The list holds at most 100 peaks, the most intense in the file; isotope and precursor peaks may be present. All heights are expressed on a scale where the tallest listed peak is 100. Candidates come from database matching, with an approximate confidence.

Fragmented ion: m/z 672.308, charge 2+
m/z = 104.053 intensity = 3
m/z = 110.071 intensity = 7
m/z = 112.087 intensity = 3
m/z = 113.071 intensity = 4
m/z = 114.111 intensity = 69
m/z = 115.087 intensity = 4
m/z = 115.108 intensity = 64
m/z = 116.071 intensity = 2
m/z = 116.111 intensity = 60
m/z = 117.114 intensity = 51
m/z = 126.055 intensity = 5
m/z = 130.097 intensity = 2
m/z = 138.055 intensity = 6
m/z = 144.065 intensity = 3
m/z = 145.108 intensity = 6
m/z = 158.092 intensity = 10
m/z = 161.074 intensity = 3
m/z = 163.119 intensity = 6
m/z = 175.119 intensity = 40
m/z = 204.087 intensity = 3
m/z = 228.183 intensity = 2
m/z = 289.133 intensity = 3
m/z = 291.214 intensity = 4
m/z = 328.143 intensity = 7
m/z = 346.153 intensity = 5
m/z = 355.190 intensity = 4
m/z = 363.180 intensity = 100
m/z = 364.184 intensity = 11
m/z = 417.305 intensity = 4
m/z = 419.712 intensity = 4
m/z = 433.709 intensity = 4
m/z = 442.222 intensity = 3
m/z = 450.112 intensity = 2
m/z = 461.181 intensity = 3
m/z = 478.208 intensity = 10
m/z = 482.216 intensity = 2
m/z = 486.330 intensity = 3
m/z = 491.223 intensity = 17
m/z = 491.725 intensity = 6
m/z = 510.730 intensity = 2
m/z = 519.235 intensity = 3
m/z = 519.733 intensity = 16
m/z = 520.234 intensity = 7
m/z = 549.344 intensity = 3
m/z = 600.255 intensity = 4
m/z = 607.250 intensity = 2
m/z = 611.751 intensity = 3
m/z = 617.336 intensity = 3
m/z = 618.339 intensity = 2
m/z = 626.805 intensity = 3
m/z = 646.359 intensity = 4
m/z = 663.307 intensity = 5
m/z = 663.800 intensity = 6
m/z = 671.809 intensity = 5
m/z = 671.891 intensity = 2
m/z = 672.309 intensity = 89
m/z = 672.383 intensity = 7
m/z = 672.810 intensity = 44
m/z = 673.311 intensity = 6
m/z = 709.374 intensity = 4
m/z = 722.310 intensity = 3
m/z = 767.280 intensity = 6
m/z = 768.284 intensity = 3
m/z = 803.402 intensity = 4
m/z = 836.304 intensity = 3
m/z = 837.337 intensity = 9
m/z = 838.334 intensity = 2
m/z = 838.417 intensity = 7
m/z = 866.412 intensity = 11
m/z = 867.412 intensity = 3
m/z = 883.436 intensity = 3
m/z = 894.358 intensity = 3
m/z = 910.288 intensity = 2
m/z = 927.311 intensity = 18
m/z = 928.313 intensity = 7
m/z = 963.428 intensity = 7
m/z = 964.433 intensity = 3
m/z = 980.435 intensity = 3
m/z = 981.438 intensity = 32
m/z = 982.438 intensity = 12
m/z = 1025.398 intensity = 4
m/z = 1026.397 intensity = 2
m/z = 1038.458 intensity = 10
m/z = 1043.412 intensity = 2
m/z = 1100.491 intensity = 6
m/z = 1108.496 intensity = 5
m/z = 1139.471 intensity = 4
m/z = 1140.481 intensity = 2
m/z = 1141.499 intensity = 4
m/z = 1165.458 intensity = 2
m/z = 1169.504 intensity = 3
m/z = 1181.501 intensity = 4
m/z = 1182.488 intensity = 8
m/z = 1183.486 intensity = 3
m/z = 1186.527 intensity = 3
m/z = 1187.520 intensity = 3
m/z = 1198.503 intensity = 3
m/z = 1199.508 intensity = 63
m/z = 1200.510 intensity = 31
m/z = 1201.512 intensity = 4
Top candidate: [iTRAQ4plex]-K[iTRAQ4plex]C[Carbamidomethyl]C[Carbamidomethyl]EDGMR - 99%
Intensity explained: 73%
Bonds covered: 7 of 7
Precursor neutral mass: 1342.601 Da
Residues the ladder does not order: none
Marked peaks: 104.053 -> M immonium, 112.087 -> R-17 immonium, 114.111 -> reporter, 115.108 -> reporter, 116.111 -> reporter, 117.114 -> reporter, 145.108 -> intact tag, 158.092 -> y1-17, 175.119 -> y1, 289.133 -> y2-17, 346.153 -> y3-17, 363.180 -> y3, 364.184 -> y3 isotope, 417.305 -> b1, 433.709 -> b4^2+, 450.112 -> internal C[Carbamidomethyl]C[Carbamidomethyl]E, 461.181 -> y4-17, 478.208 -> y4, 482.216 -> b5-18^2+, 491.223 -> b5^2+, 491.725 -> b5^2+ isotope, 510.730 -> b6-18^2+, 519.733 -> b6^2+, 520.234 -> b6^2+ isotope, 549.344 -> a2, 607.250 -> y5, 663.307 -> precursor-18^2+, 663.800 -> precursor-17^2+, 672.309 -> precursor^2+, 672.810 -> precursor^2+ isotope, 673.311 -> precursor^2+ 2nd isotope, 709.374 -> a3, 767.280 -> y6, 768.284 -> y6 isotope, 838.417 -> a4, 866.412 -> b4, 867.412 -> b4 isotope, 910.288 -> y7-17, 927.311 -> y7, 928.313 -> y7 isotope, 963.428 -> b5-18, 964.433 -> b5-18 isotope, 981.438 -> b5, 982.438 -> b5 isotope, 1038.458 -> b6, 1141.499 -> a7, 1169.504 -> b7

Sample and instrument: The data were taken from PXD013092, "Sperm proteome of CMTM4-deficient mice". The sample analysed here came from Mus musculus. Experimental condition: material: sperm; itraq mix: Cmtm4 knockout and wild type. Proteins were proteolysed with trypsin. Data acquired on Q Exactive.